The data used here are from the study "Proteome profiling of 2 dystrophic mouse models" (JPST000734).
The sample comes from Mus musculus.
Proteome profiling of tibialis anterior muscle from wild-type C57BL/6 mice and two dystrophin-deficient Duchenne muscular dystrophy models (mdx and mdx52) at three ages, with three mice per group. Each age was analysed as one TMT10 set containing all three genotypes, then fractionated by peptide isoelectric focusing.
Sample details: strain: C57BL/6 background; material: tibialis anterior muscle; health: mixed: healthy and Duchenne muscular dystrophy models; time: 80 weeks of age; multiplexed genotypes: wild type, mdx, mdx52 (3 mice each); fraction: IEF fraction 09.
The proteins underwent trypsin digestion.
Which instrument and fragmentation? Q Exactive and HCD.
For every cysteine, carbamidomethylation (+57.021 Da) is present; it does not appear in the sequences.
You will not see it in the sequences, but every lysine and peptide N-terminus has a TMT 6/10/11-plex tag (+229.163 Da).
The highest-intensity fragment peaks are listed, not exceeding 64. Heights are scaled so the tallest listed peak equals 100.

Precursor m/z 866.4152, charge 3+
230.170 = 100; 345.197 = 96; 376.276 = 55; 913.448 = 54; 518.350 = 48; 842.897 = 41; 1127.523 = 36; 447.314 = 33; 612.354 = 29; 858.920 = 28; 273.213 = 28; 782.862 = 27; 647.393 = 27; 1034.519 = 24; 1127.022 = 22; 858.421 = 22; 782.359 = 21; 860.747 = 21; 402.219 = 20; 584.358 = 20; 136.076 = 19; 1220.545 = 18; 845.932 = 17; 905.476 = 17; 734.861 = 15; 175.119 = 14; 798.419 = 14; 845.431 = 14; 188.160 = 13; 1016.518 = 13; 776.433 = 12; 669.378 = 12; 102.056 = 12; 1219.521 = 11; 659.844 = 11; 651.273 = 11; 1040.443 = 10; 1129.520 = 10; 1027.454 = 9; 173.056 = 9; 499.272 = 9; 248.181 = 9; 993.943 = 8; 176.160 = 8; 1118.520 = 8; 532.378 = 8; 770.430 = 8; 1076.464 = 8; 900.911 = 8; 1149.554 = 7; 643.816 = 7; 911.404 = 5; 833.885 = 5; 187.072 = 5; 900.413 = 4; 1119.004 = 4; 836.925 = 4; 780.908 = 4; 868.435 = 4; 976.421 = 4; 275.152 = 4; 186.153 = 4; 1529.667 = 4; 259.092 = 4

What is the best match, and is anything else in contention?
{"DGPLGEDSERYDEEEEAAK": "very strong"}

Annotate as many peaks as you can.
- 376.276: y1
- 447.314: y2
- 518.350: y3
- 647.393: y4
- 776.433: y5
- 905.476: y6
- 1034.519: y7
- 1149.554: y8
- 734.861: y10++
- 842.897: y12++
- 900.413: y13++
- 1127.022: y18++
- 345.197: b1
- 402.219: b2
- 499.272: b3
- 612.354: b4
- 669.378: b5
- 798.419: b6
- 913.448: b7
- 1129.520: b9
- 782.359: b12++
- 911.404: b14++
- 1040.443: b16++
- 1016.518: y7-H2O
- 833.885: y12-H2O++
- 584.358: a4
- 770.430: a6
- 187.072: internal-GE
- 259.092: internal-EE
- 102.056: E immonium
- 136.076: Y immonium
- 230.170: whole tag
- 782.862: b12++ M+1
- 900.911: y13++ M+1
- 1127.523: y18++ M+1

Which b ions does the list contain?
b1, b2, b3, b4, b5, b6, b7, b9, b12, b14 and b16.

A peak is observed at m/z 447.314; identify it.
The peak at m/z 447.314 is assigned to y2, which represents the last 2 residues (AK), charge 1+.

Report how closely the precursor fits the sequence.
The theoretical m/z is 866.4134, which gives an error of +2.1 ppm.